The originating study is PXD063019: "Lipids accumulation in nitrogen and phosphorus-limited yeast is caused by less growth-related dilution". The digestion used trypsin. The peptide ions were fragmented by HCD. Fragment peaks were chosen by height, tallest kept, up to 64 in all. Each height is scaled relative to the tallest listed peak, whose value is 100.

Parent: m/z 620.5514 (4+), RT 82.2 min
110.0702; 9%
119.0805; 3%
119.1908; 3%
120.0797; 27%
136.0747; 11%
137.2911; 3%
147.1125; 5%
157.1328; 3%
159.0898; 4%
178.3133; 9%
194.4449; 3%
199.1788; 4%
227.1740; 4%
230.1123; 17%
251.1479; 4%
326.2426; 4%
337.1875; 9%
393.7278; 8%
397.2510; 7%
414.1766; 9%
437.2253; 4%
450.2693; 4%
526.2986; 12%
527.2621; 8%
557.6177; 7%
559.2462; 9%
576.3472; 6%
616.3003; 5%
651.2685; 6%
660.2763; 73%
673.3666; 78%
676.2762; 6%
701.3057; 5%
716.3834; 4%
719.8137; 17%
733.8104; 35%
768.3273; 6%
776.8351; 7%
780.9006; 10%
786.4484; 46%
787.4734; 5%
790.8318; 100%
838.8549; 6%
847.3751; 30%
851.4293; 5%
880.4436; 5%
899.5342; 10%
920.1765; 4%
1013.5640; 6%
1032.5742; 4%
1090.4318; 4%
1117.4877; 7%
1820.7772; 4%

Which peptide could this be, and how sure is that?
TQIHSHFCYSDFNLIFEHIK (almost certain, 99%)

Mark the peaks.
147.1125 → y1
397.2510 → y3
526.2986 → y4
673.3666 → y5
337.1875 → y5²⁺
786.4484 → y6
393.7278 → y6²⁺
899.5342 → y7
450.2693 → y7²⁺
230.1123 → b2
1117.4877 → b9
559.2462 → b9²⁺
660.2763 → b11²⁺
733.8104 → b12²⁺
790.8318 → b13²⁺
847.3751 → b14²⁺
651.2685 → b11-H2O²⁺
838.8549 → b14-NH3²⁺
616.3003 → parent-NH3⁴⁺
199.1788 → internal-LI-CO
227.1740 → internal-LI
251.1479 → internal-IH
414.1766 → internal-FEH
527.2621 → internal-IFEH
110.0702 → immonium H
120.0797 → immonium F
136.0747 → immonium Y

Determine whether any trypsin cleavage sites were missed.
None were missed.

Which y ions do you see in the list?
y1, y3, y4, y5, y6 and y7.

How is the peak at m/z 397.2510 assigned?
m/z: 397.2510 | Ion: y3 | Description: the last 3 residues (HIK), charge 1+